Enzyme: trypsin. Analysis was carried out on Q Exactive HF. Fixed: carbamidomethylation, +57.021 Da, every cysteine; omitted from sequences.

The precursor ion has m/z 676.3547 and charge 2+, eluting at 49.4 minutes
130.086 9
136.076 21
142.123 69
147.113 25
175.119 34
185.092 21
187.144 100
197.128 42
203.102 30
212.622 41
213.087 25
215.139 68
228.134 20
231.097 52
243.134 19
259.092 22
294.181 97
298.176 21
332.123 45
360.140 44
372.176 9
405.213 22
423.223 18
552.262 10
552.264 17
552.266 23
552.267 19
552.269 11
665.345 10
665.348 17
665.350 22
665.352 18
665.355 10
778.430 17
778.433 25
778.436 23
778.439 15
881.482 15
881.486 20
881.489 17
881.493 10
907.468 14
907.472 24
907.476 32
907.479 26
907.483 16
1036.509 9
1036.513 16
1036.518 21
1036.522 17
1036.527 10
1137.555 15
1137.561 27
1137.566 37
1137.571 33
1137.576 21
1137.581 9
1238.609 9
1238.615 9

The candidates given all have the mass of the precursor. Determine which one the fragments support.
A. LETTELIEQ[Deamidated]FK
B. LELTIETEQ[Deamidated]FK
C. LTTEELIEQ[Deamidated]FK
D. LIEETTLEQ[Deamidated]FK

Choose C, LTTEELIEQ[Deamidated]FK. Looking at matched b and y ions, we get 9 for A, 6 for B, 11 for C and 6 for D.

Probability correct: 99%
Fragment annotation: 130.086 (y1-NH3); 147.113 (y1); 187.144 (a2); 197.128 (b2-H2O); 215.139 (b2); 294.181 (y2); 298.176 (b3-H2O); 360.140 (int. TEE); 372.176 (int. EEL); 405.213 (y3-H2O); 423.223 (y3); 552.266 (y4); 665.350 (y5); 778.436 (y6); 907.476 (y7); 1036.518 (y8); 1137.566 (y9); 1238.615 (y10)